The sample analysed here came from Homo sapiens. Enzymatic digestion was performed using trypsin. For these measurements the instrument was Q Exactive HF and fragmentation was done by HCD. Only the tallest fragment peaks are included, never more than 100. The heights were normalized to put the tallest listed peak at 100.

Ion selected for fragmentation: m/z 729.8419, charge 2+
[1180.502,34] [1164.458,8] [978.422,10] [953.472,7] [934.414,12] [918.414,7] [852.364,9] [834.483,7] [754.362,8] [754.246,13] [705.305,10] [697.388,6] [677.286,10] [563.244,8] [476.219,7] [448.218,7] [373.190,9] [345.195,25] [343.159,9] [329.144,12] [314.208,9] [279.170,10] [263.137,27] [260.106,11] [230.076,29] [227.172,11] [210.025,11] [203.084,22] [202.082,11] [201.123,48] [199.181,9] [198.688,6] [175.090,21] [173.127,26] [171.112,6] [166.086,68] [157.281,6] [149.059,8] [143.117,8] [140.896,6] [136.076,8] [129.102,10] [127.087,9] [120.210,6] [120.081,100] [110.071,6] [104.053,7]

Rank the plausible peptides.
AMGIMNSFVNDIF 0.99

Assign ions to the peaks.
y1 166.086
y2 279.170
b2 203.084
b3 260.106
b4 373.190
b7 705.305
b8 852.364
b11 1180.502
b9-NH3 934.414
a2 175.090
a4 345.195
int. GI-CO 143.117
int. GI 171.112
int. NS 202.082
int. ND 230.076
int. VND 329.144
int. NDI 343.159
int. NSFV 448.218
Imm-M 104.053
Imm-F 120.081

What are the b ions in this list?
b2, b3, b4, b7, b8 and b11.

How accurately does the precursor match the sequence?
The calculated m/z comes out at 729.8414, for an error of +0.6 ppm.

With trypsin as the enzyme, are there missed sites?
None were missed.

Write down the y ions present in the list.
y1 and y2.